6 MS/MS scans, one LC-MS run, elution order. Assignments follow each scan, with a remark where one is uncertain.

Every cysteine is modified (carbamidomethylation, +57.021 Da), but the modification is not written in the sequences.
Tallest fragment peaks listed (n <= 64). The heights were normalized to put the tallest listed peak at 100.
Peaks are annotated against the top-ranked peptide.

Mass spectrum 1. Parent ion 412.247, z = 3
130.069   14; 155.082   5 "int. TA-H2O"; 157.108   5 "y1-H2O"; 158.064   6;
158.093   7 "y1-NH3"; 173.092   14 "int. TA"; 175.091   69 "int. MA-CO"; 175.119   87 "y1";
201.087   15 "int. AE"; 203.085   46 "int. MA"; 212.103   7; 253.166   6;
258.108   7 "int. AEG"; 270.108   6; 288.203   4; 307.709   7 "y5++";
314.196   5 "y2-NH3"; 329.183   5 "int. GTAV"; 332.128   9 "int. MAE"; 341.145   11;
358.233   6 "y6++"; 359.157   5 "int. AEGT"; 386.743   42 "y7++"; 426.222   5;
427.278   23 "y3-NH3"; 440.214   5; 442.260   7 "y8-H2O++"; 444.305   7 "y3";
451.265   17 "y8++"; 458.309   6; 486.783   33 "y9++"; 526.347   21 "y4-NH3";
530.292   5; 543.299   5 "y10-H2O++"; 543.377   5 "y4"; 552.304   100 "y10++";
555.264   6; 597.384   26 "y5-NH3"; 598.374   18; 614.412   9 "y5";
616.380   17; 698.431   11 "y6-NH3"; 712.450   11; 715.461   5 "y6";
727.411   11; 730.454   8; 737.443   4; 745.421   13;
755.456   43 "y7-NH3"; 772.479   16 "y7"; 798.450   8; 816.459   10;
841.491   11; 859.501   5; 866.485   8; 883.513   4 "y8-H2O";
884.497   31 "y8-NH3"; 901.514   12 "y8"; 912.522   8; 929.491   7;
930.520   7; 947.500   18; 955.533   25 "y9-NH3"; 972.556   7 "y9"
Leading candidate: (me2+4)-VMAEGTAVLRR [0.90]
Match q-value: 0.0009
Source protein: MOB-like protein phocein (Mob4, Q6PEB6)
Species: Mus musculus

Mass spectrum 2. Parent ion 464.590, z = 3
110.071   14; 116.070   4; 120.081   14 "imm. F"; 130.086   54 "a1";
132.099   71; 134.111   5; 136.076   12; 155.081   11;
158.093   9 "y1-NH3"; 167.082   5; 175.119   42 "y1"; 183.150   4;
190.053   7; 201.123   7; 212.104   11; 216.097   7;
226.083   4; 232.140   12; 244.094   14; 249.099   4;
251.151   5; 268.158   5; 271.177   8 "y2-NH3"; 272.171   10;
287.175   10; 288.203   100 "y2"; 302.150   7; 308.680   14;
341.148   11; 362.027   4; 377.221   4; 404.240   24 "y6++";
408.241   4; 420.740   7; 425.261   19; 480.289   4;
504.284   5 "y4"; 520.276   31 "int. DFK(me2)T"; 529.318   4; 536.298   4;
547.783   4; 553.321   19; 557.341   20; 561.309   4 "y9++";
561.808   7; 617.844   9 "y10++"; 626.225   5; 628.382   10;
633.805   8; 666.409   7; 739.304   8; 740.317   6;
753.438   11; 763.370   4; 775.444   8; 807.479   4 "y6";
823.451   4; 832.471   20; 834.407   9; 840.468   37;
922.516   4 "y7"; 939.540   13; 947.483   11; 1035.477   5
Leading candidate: (me2)-EIAQDFK(me2)TDLR [0.90]
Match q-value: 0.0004

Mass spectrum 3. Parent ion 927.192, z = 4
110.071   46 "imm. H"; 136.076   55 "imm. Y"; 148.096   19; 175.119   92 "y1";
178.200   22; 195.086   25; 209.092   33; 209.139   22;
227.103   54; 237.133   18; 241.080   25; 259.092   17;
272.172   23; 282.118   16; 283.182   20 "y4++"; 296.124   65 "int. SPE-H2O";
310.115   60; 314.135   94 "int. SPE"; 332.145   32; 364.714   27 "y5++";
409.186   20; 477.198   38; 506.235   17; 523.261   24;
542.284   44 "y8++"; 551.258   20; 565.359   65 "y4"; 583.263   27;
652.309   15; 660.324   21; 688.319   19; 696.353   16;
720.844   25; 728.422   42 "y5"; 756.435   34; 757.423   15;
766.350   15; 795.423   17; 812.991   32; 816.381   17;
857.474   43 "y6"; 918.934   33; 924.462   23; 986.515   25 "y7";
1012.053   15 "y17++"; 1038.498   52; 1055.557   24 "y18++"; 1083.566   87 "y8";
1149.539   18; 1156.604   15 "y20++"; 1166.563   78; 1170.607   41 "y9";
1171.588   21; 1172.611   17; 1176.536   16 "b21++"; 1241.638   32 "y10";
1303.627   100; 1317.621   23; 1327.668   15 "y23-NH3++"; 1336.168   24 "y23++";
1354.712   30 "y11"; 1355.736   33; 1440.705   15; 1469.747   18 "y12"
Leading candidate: (me2)-TTSYM(ox)NGHVTEESDSGIK(me2)NLDLASPEEYPK(me2)HR [0.40]

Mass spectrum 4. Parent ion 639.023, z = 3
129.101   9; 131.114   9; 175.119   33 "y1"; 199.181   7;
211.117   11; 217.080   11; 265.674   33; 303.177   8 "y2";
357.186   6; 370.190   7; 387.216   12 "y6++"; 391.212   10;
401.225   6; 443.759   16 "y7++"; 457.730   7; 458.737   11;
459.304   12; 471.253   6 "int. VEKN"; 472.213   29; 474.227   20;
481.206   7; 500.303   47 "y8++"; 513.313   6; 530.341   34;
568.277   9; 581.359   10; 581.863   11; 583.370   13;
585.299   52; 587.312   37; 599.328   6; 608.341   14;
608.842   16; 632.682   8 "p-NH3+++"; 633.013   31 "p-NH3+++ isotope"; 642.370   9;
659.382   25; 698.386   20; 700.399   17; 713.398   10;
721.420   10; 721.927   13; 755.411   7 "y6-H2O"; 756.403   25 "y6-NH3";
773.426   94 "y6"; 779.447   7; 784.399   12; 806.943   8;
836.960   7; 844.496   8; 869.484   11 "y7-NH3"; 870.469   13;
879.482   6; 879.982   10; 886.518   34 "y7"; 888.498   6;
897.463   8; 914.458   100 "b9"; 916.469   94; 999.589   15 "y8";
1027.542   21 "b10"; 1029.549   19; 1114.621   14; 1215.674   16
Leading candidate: SSNIQVGDLILVEKNQR isolated at M+2 [0.70]

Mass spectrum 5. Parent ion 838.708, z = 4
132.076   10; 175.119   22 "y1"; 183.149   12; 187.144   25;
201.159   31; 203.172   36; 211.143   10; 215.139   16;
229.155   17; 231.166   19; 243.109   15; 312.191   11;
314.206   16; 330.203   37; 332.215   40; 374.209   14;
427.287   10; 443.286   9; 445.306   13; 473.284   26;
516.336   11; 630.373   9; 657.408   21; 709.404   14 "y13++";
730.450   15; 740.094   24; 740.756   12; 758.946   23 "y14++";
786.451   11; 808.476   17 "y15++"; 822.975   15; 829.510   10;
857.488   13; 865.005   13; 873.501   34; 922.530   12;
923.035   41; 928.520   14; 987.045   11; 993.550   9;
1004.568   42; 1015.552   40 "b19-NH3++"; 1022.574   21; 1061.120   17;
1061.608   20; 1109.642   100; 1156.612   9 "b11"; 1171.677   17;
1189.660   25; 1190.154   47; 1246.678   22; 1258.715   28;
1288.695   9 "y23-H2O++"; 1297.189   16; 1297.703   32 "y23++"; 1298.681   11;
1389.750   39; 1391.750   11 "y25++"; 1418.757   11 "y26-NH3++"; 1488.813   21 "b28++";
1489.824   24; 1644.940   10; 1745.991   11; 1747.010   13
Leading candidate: LVDGLATSWVNSSNYKVVLLGM(ox)DILSALVTR isolated at M+1 [0.25]

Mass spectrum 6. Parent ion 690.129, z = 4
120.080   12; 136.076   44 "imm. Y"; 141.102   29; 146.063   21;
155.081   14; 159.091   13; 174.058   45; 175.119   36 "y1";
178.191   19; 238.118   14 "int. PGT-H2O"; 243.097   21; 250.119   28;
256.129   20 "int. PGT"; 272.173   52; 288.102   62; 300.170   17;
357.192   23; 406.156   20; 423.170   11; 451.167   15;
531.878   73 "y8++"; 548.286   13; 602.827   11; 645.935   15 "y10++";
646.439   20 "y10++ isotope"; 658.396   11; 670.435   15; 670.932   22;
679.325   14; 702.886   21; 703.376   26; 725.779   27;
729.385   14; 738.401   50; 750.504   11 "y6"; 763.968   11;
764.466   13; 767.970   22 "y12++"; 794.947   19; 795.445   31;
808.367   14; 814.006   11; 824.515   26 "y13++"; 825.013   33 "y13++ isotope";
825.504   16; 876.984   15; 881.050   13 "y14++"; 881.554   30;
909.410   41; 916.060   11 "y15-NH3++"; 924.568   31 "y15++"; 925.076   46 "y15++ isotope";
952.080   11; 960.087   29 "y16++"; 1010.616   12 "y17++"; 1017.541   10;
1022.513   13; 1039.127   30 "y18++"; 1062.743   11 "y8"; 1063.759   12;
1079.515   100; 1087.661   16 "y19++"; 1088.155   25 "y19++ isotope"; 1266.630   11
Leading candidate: (me2)-M(ox)NYMPGTASLIEDIDK(me2)K(me2)HLVLLR [0.75]; (me2)-MNYM(ox)PGTASLIEDIDK(me2)K(me2)HLVLLR [0.10]
Positional isomers that this scan does not fully resolve.
Source protein: U6 snRNA-associated Sm-like protein LSm1 (Lsm1, Q8VC85)
Species: Mus musculus

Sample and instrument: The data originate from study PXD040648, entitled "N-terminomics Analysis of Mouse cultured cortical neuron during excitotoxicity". Sample source (organism): Mus musculus. RIPA lysates, acetone precipitation, reduction/alkylation, light/heavy formaldehyde dimethylation, 1:1 mixing, trypsin digestion, polyglycerol-aldehyde negative selection of N-terminal peptides (TAILS), SDB-RPS desalting, fractionation, LC-MS/MS on LTQ-Orbitrap. Conditions of this sample: strain: C57BL/6; material: primary cortical neurons (embryonic, 7 days in vitro); medium: neurobasal medium with B27; extract: N-terminal peptide enrichment (TAILS); fraction: fraction 2. Proteins were digested with trypsin. Tandem mass spectra were obtained on LTQ Orbitrap by means of HCD fragmentation.